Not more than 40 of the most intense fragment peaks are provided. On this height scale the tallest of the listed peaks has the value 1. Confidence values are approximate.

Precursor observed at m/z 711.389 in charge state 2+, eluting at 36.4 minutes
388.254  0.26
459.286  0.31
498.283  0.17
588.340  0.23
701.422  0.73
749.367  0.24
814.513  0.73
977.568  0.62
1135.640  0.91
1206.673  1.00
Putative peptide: TNAGTYLLEAGLAK
Estimated probability: 0.99
Mods: none; Chemical formula: C63H104N16O21; Monoisotopic mass: 1420.7562 Da; Intensity explained: 92%; Backbone bonds with an ion: 8 of 13; Precursor neutral mass: 1420.763 Da; Order not shown by the fragments: T1-N2, G4-T5, G11-K14
Ion assignments: 388.254 is y(4) | 459.286 is y(5) | 588.340 is y(6) | 701.422 is y(7) | 814.513 is y(8) | 977.568 is y(9) | 1135.640 is y(11) | 1206.673 is y(12)

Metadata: Sample source (organism): Arabidopsis thaliana. Conditions of this sample: strain: Col-0; time: 2.5 weeks growth; medium: soil, 16 hour photoperiod. The digestion used trypsin. MS used: Q Exactive.